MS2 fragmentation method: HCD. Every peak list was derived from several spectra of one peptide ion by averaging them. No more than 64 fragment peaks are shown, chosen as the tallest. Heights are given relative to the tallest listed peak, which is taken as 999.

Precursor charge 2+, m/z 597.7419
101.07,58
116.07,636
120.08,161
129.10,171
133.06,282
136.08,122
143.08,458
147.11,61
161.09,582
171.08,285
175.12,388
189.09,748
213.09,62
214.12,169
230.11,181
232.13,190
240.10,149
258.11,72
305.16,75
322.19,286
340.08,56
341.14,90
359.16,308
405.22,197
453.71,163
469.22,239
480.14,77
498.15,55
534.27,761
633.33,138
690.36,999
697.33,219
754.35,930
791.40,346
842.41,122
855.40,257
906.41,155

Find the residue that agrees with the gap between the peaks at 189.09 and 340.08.
Measured gap 150.99 versus residue mass 150.99: a match to cysteine (C) with trioxidation.

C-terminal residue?
R (arginine).

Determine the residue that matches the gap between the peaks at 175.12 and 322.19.
The difference is 147.07, which corresponds to phenylalanine (F), residue mass 147.07.

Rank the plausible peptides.
1. STC[+47.9847]TGVEM[+15.9949]FR (0.99)

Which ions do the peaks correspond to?
y6-CH4SO = 690.36, y6 = 754.35, y4-CH4SO = 534.27, b2 = 189.09, a2 = 161.09, y1 = 175.12, y7-CH4SO = 791.40, y2 = 322.19, b2-H2O = 171.08, y7 = 855.40, y3 = 469.22, y5 = 697.33, y3-CH4SO = 405.22, immonium F = 120.08, y5-CH4SO = 633.33, b5-H2O = 480.14, y2-NH3 = 305.16, b3 = 340.08, b5 = 498.15

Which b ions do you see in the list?
b2, b3 and b5.